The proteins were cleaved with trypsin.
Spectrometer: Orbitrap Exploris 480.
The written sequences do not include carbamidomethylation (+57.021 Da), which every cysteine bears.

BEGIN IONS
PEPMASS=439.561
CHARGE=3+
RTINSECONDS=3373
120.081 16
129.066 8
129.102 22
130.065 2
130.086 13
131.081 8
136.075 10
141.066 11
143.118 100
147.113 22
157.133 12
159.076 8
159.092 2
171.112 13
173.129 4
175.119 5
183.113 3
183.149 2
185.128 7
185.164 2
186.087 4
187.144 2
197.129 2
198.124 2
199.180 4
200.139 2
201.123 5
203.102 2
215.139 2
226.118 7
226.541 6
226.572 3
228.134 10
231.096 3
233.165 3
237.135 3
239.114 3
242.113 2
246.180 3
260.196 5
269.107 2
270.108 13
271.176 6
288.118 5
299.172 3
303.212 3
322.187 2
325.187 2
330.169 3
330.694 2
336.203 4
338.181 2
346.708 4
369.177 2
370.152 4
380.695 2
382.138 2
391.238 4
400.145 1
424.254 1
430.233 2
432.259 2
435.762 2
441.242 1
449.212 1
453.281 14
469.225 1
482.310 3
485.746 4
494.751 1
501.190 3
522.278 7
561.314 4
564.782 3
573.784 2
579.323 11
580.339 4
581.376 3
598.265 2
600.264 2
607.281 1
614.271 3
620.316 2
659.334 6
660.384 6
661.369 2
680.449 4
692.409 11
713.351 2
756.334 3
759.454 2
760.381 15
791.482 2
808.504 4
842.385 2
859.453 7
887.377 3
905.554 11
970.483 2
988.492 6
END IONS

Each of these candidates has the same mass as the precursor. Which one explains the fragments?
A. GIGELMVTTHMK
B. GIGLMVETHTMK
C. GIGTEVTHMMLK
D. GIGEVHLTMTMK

Candidate C: GIGTEVTHMMLK.

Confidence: 99%
Fragment assignments: 143.118 a2; 147.113 y1; 129.102 y1-H2O; 760.381 y6; 130.086 y1-NH3; 171.112 b2; 270.108 GTE-H2O internal; 228.134 b3; 859.453 y7; 522.278 y4; 988.492 y8; 659.334 y5; 288.118 GTE internal; 260.196 y2; 485.746 y8-H2O^2+; 391.238 y3; 370.152 THM internal; 501.190 THMM internal; 564.782 y10-H2O^2+; 330.169 y5^2+; 430.233 y7^2+; 573.784 y10^2+; 970.483 y8-H2O; 200.139 a3; 380.695 y6^2+; 338.181 VTH internal; 469.225 VTHM internal; 494.751 y8^2+; 400.145 HMM internal
Likely interfering peptide: AGGIIPQVVHVVK (3+, m/z 439.61): 129.066 b2; 186.087 b3; 246.180 y2; 299.172 b4; 482.310 y4; 581.376 y5; 680.449 y6; 808.504 y7; 905.554 y8